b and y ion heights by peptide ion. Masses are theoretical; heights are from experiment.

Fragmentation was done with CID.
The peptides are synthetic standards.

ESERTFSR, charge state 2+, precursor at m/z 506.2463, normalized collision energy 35
(175.119,31) (y1+)
(217.082,7) (b2+)
(262.151,33) (y2+)
(302.140,4) (b5++)
(333.688,100) (y5++)
(346.124,6) (b3+)
(398.209,37) (y6++)
(409.219,24) (y3+)
(419.190,12) (b7++)
(502.226,1) (b4+)
(510.267,11) (y4+)
(603.273,4) (b5+)
(666.368,4) (y5+)
(750.342,26) (b6+)
(795.411,5) (y6+)
(837.374,35) (b7+)
(882.443,9) (y7+)

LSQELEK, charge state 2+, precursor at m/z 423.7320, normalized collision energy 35
(147.113,5) (y1+)
(201.123,28) (b2+)
(276.155,7) (y2+)
(323.674,8) (y5++)
(329.182,1) (b3+)
(367.190,3) (y6++)
(389.239,7) (y3+)
(458.225,4) (b4+)
(518.282,18) (y4+)
(571.309,4) (b5+)
(646.341,100) (y5+)
(700.351,8) (b6+)
(733.373,61) (y6+)

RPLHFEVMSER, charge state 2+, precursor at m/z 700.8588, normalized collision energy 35
(254.161,11) (b2+)
(304.162,10) (y2+)
(311.155,3) (y5++)
(326.190,9) (b5++)
(367.245,6) (b3+)
(375.676,20) (y6++)
(390.711,15) (b6++)
(391.194,15) (y3+)
(440.245,19) (b7++)
(449.210,6) (y7++)
(504.304,30) (b4+)
(517.740,39) (y8++)
(522.234,18) (y4+)
(549.282,13) (b9++)
(574.282,12) (y9++)
(613.803,43) (b10++)
(621.302,100) (y5+)
(622.808,32) (y10++)
(651.373,60) (b5+)
(750.345,23) (y6+)
(780.415,88) (b6+)
(879.484,30) (b7+)
(897.413,31) (y7+)
(1010.524,39) (b8+)
(1034.472,28) (y8+)
(1097.556,13) (b9+)
(1147.556,36) (y9+)
(1226.599,84) (b10+)
(1244.609,84) (y10+)

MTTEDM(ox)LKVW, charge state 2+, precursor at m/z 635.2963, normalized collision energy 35
(205.097,29) (y1+)
(233.095,5) (b2+)
(304.166,31) (y2+)
(334.143,1) (b3+)
(404.207,1) (y6++)
(432.261,13) (y3+)
(463.186,3) (b4+)
(468.728,1) (y7++)
(483.717,5) (b8++)
(519.252,19) (y8++)
(533.251,17) (b9++)
(545.345,7) (y4+)
(569.776,5) (y9++)
(578.213,5) (b5+)
(692.380,9) (y5+)
(725.248,3) (b6+)
(807.407,13) (y6+)
(838.332,16) (b7+)
(936.450,7) (y7+)
(966.427,41) (b8+)
(1037.497,20) (y8+)
(1065.495,100) (b9+)
(1138.545,4) (y9+)

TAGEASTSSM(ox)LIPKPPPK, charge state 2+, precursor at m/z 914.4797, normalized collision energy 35
(341.218,11) (y3+)
(359.156,1) (b4+)
(430.193,1) (b5+)
(438.271,78) (y4+)
(517.225,1) (b6+)
(562.331,2) (y10++)
(566.366,4) (y5+)
(605.847,1) (y11++)
(618.273,3) (b7+)
(656.371,2) (y12++)
(663.419,100) (y6+)
(699.887,3) (y13++)
(705.305,2) (b8+)
(735.405,8) (y14++)
(744.374,4) (b15++)
(776.503,17) (y7+)
(792.337,3) (b9+)
(799.927,5) (y15++)
(828.437,10) (y16++)
(841.427,5) (b17++)
(863.956,3) (y17++)
(889.587,13) (y8+)
(939.372,3) (b10+)
(1036.622,7) (y9+)
(1052.456,8) (b11+)
(1123.654,11) (y10+)
(1165.541,36) (b12+)
(1210.686,13) (y11+)
(1262.593,1) (b13+)
(1311.734,7) (y12+)
(1390.688,8) (b14+)
(1398.766,6) (y13+)
(1469.803,3) (y14+)
(1487.741,3) (b15+)
(1584.794,2) (b16+)
(1598.846,1) (y15+)
(1655.867,1) (y16+)
(1681.847,1) (b17+)

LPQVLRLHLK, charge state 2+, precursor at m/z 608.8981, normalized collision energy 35
(211.144,1) (b2+)
(260.197,8) (y2+)
(333.724,1) (y5++)
(339.203,4) (b3+)
(354.232,1) (b6++)
(390.266,1) (y6++)
(397.256,5) (y3+)
(438.271,5) (b4+)
(439.800,2) (y7++)
(479.303,54) (b8++)
(503.830,14) (y8++)
(510.340,5) (y4+)
(535.845,53) (b9++)
(551.355,44) (b5+)
(552.356,100) (y9++)
(666.441,9) (y5+)
(707.456,11) (b6+)
(779.525,16) (y6+)
(820.540,12) (b7+)
(878.593,14) (y7+)
(957.599,27) (b8+)
(1006.652,11) (y8+)
(1070.683,11) (b9+)
(1103.705,2) (y9+)

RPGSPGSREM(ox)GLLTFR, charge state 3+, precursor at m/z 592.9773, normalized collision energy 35
(175.119,5) (y1+)
(199.611,1) (b4++)
(212.121,1) (y3++)
(248.137,1) (b5++)
(254.161,5) (b2+)
(311.183,2) (b3+)
(320.164,1) (b7++)
(322.187,3) (y2+)
(325.205,1) (y5++)
(398.215,12) (b4+)
(423.235,8) (y3+)
(427.234,2) (y7++)
(462.736,8) (b9++)
(491.755,3) (y8++)
(495.267,4) (b5+)
(536.254,18) (b10++)
(536.319,18) (y4+)
(552.289,29) (b6+)
(564.764,14) (b11++)
(569.805,5) (y9++)
(613.322,2) (y10++)
(621.306,8) (b12++)
(639.321,3) (b7+)
(641.832,6) (y11++)
(649.403,4) (y5+)
(677.848,14) (b13++)
(690.359,8) (y12++)
(706.425,18) (y6+)
(728.372,9) (b14++)
(733.875,6) (y13++)
(762.385,9) (y14++)
(795.422,3) (b8+)
(801.906,32) (b15++)
(810.912,100) (y15++)
(853.460,5) (y7+)
(924.465,2) (b9+)
(982.503,4) (y8+)
(1225.636,1) (y10+)
(1241.606,1) (b12+)
(1282.657,1) (y11+)

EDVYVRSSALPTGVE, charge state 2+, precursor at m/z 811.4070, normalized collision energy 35
(245.077,1) (b2+)
(247.129,1) (y2+)
(304.150,1) (y3+)
(344.145,1) (b3+)
(405.198,1) (y4+)
(468.725,1) (b8++)
(502.251,69) (y5+)
(504.243,1) (b9++)
(507.209,1) (b4+)
(606.277,2) (b5+)
(609.312,1) (b11++)
(615.335,16) (y6+)
(639.838,1) (y12++)
(659.836,1) (b12++)
(686.372,2) (y7+)
(688.346,8) (b13++)
(689.372,1) (y13++)
(737.880,36) (b14++)
(746.886,1) (y14++)
(762.378,3) (b6+)
(773.404,1) (y8+)
(849.410,1) (b7+)
(860.436,2) (y9+)
(936.442,3) (b8+)
(1007.479,17) (b9+)
(1016.537,7) (y10+)
(1115.605,4) (y11+)
(1120.563,100) (b10+)
(1217.616,1) (b11+)
(1278.669,2) (y12+)
(1318.664,3) (b12+)
(1375.685,2) (b13+)
(1377.737,1) (y13+)
(1474.754,1) (b14+)

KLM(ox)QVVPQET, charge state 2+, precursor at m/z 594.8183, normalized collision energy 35
(242.186,1) (b2+)
(249.108,1) (y2+)
(358.212,1) (b6++)
(377.167,1) (y3+)
(389.222,1) (b3+)
(470.768,1) (b8++)
(474.219,86) (y4+)
(517.280,1) (b4+)
(535.289,32) (b9++)
(573.288,10) (y5+)
(616.349,9) (b5+)
(672.356,1) (y6+)
(715.417,100) (b6+)
(800.415,3) (y7+)
(812.470,1) (b7+)
(940.528,5) (b8+)
(947.450,1) (y8+)
(1060.534,1) (y9+)
(1069.571,1) (b9+)

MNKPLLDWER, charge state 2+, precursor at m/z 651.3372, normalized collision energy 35
(246.091,4) (b2+)
(304.162,1) (y2+)
(349.207,1) (b6++)
(359.680,1) (y5++)
(374.186,4) (b3+)
(416.222,1) (y6++)
(464.748,3) (y7++)
(471.238,1) (b4+)
(490.241,14) (y3+)
(499.760,1) (b8++)
(528.795,24) (y8++)
(564.281,1) (b9++)
(584.323,2) (b5+)
(585.817,4) (y9++)
(605.268,10) (y4+)
(697.407,4) (b6+)
(718.352,4) (y5+)
(812.433,8) (b7+)
(831.436,4) (y6+)
(928.489,100) (y7+)
(998.513,1) (b8+)
(1056.584,4) (y8+)
(1127.555,2) (b9+)
(1170.627,1) (y9+)